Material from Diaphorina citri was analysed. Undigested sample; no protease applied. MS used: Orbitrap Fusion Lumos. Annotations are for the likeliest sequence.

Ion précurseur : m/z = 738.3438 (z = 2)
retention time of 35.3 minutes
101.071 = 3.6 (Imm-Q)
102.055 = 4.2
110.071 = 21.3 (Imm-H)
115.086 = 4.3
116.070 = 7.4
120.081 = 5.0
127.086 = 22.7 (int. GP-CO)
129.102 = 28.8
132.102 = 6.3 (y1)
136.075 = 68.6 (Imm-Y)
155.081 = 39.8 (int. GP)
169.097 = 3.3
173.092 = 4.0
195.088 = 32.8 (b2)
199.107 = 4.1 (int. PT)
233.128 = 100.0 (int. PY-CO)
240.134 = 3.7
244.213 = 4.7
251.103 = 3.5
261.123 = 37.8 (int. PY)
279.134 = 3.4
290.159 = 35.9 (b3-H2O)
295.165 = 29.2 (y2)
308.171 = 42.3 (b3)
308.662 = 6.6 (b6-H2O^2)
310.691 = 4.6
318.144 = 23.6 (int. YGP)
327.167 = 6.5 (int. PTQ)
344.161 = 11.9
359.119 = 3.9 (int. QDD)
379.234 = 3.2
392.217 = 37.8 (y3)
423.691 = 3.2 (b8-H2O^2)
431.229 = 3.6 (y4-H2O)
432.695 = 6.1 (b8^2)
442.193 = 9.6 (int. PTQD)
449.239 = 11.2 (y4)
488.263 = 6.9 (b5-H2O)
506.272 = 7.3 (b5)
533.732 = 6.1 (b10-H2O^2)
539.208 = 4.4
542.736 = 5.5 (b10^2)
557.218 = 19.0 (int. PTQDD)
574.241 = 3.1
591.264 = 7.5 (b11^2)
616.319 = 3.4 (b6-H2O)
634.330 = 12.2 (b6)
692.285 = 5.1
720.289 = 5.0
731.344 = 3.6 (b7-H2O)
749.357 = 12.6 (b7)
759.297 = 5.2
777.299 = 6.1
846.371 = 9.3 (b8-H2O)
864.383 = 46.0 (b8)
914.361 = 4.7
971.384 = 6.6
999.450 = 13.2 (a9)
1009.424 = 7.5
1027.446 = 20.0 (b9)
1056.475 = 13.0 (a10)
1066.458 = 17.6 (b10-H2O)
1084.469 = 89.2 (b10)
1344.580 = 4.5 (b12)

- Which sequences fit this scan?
  HGLPTQDDYGPYL (firm)

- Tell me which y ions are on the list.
  y1, y2, y3 and y4.

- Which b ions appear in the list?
  b2, b3, b5, b6, b7, b8, b9, b10, b11 and b12.

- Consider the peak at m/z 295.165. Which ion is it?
  m/z: 295.165 | Ion: y2 | Description: the last 2 residues (YL), charge 1+

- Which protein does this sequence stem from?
  Cysteine protease XCP1 (LOC103506722, A0A3Q0IMI5), residues 475 to 487.